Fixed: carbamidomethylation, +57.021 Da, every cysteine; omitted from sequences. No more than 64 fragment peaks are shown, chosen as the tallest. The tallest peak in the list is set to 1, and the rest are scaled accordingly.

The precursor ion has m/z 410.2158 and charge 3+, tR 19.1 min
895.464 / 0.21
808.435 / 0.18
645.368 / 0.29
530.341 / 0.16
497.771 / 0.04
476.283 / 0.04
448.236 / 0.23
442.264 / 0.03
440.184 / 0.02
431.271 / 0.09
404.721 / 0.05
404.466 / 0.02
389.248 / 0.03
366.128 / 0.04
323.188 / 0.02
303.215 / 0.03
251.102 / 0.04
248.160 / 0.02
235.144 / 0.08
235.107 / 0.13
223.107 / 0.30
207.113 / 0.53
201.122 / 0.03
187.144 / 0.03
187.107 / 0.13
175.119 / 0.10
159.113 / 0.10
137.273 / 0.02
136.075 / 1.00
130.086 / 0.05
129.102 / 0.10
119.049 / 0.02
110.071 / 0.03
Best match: AYVSYDVQKR
Confidence: 99%
Cleavages seen: 8 of 9; Species: Homo sapiens; Measured neutral mass: 1227.626 Da
Ions assigned: imm(Y) = 136.075; internal-VS-CO = 159.113; y1+ = 175.119; internal-VS = 187.107; a2+ = 207.113; internal-SY-CO = 223.107; b2+ = 235.107; internal-SY = 251.102; y2+ = 303.215; y5++ = 323.188; internal-SYD = 366.128; y6++ = 404.721; y3+ = 431.271; y7++ = 448.236; y8++ = 497.771; y4+ = 530.341; y5+ = 645.368; y6+ = 808.435; y7+ = 895.464

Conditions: Species: Homo sapiens. Recorded for this sample: material: urine; clinical group: healthy; extract: protein fraction (ultrafiltration retentate, digested); fraction: fraction 6; method: LC-MS/MS, Q Exactive. MS/MS fragmentation: HCD.